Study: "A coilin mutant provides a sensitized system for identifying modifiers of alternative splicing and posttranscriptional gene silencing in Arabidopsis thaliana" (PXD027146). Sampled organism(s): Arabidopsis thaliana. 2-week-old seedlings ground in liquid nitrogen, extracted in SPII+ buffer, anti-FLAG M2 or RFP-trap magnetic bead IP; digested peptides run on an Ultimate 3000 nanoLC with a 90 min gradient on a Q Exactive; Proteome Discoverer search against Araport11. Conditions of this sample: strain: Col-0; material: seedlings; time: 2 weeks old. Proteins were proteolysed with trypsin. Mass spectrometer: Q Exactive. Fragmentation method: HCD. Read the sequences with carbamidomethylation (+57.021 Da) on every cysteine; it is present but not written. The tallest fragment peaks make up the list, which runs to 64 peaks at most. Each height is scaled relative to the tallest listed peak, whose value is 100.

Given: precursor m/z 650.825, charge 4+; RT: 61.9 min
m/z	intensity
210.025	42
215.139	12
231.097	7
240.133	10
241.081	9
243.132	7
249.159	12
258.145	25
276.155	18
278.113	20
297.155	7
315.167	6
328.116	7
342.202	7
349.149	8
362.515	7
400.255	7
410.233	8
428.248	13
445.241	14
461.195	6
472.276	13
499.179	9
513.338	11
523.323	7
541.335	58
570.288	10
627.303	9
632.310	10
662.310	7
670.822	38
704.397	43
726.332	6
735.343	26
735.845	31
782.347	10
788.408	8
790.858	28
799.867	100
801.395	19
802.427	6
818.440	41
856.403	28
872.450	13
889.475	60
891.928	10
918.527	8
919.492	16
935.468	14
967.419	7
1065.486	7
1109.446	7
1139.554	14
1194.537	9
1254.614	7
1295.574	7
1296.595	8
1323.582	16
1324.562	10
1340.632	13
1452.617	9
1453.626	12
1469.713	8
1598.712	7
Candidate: KADLLYNAIEESNGFFRCPVEK
How sure: 99%
Chemical formula: C116H178N30O36S; Theoretical neutral mass: 2599.2741 Da; Bonds covered: 16 of 21; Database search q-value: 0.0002
Explained peaks: 276.155 y2; 472.276 y4; 632.310 y5; 788.408 y6; 935.468 y7; 1139.554 y9; 570.288 y9++; 627.303 y10++; 1340.632 y11; 670.822 y11++; 735.343 y12++; 1598.712 y13; 799.867 y13++; 856.403 y14++; 891.928 y15++; 315.167 b3; 428.248 b4; 541.335 b5; 704.397 b6; 818.440 b7; 889.475 b8; 445.241 b8++; 258.145 y2-H2O; 662.310 y11-NH3++; 726.332 y12-H2O++; 790.858 y13-H2O++; 297.155 b3-H2O; 410.233 b4-H2O; 523.323 b5-H2O; 872.450 b8-NH3; 400.255 a4; 513.338 a5; 215.139 int. IE-CO; 243.132 int. IE; 278.113 int. YN; 342.202 int. DLL; 349.149 int. YNA; 735.845 y12++ 13C